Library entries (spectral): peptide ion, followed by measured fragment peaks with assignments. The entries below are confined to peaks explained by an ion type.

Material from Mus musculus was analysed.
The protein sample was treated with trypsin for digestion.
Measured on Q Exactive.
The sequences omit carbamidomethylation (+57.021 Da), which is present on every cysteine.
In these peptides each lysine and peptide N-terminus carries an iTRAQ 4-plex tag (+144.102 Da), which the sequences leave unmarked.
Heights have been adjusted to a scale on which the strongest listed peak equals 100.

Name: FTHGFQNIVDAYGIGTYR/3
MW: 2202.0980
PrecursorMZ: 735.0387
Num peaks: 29
101.071 13 imm Q
110.071 26 imm H
120.081 40 imm F
136.076 45 imm Y
145.109 33 cleaved tag
175.119 32 y1
243.109 11 QN internal
265.646 21 b3^2
294.157 34 b4^2
321.156 15 y2-17
367.691 19 b5^2
407.156 10 DAYG internal
431.720 73 b6^2
479.225 12 y4-17
480.229 24 b7-17^2
488.742 100 b7^2
496.252 19 y4
502.289 16 a3
530.285 21 b3
545.284 16 b8^2
587.307 32 b4
609.336 9 y5
666.358 43 y6
829.422 31 y7
862.435 15 b6
900.459 62 y8
976.479 26 b7
1015.485 65 y9
1114.554 45 y10
P(correct): 0.99

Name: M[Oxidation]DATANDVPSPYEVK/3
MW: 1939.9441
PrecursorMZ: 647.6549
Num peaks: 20
136.076 23 imm Y
145.108 34 cleaved tag
291.214 100 y1
390.166 9 PYE internal
390.224 22 y5^2
390.283 31 y2
407.171 9 b2
478.209 10 b3
501.315 8 y3-18
519.327 23 y3
561.245 14 b4-18
579.255 13 b4
650.292 11 b5
682.389 22 y4
764.338 8 b6
779.441 33 y5
815.366 28 b7-64
866.472 9 y6
879.364 36 b7
963.528 26 y7
P(correct): 0.99

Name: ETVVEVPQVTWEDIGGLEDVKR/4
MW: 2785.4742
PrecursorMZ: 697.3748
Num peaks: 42
102.055 5 imm E
145.109 10 cleaved tag
159.092 23 imm W
175.119 13 y1
198.124 9 PQ-28 internal
201.124 8 TV internal
226.119 58 PQ internal
228.134 4 QV internal
260.139 21 TW-28 internal
274.152 7 b1
288.134 17 TW internal
325.187 13 VPQ internal
331.209 5 y4^2
375.200 18 b2
426.235 5 PQVT internal
431.156 8 WED internal
446.273 10 a3
456.258 7 b3-18
474.268 47 b3
480.784 4 y7^2
509.294 17 y8^2
532.205 7 TWED internal
545.342 5 a4
546.385 18 y3
565.837 26 y9^2
573.337 39 b4
623.350 18 y10^2
661.413 8 y4
674.384 6 a5
678.865 7 y11-18^2
687.872 20 y11^2
702.380 100 b5
780.911 17 y12^2
790.456 7 y5
801.448 44 b6
831.435 22 y13^2
880.969 10 y14^2
960.561 10 y7
1017.582 43 y8
1130.666 13 y9
1245.693 12 y10
1374.734 9 y11
P(correct): 0.99

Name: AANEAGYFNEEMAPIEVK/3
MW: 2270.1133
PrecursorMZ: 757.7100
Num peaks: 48
102.055 6 imm E
104.053 6 imm M
120.081 45 imm F
136.076 37 imm Y
145.109 12 cleaved tag
169.097 4 AP internal
183.149 35 PI-28 internal
211.144 17 PI internal
216.098 5 NE-28 internal
216.146 7 b1
226.082 9 NE-18 internal
241.082 6 EE-18 internal
244.093 18 NE internal
259.093 7 EE internal
262.118 15 FN internal
287.184 7 b2
291.215 79 y1
340.186 22 PIE internal
355.125 4 NEE-18 internal
365.235 10 y5^2
373.134 8 NEE internal
390.283 61 y2
391.161 8 FNE internal
401.227 19 b3
411.224 4 APIE internal
439.255 4 PIEV internal
501.316 25 y3-18
502.274 10 a4
519.326 49 y3
530.269 44 b4
573.310 4 a5
601.307 42 b5
632.410 20 y4
640.317 4 b6-18
641.300 4 b6-17
658.328 100 b6
711.453 4 y5-18
729.463 82 y5
793.397 35 a7
800.501 21 y6
803.381 5 b7-18
821.392 70 b7
931.542 9 y7
940.467 5 a8
968.460 20 b8
1082.503 10 b9
1211.546 5 b10
1340.586 5 b11
P(correct): 0.99

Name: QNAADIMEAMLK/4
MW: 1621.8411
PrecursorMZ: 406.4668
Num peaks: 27
102.055 6 imm E
104.053 28 imm M
145.109 19 cleaved tag
201.087 4 EA internal
201.123 28 DI-28 internal
229.118 8 DI internal
233.096 7 ME-28 internal
261.090 17 ME internal
273.167 13 b1
291.215 100 y1
332.127 9 MEA internal
359.215 4 a2
387.210 40 b2
404.298 54 y2
430.253 7 a3
458.248 29 b3
512.257 3 b4-17
529.283 8 b4
535.339 12 y3
606.377 15 y4
627.285 5 b5-17
644.312 67 b5
717.409 3 y5-18
735.420 4 y5
757.396 25 b6
866.457 3 y6
888.435 3 b7
P(correct): 0.99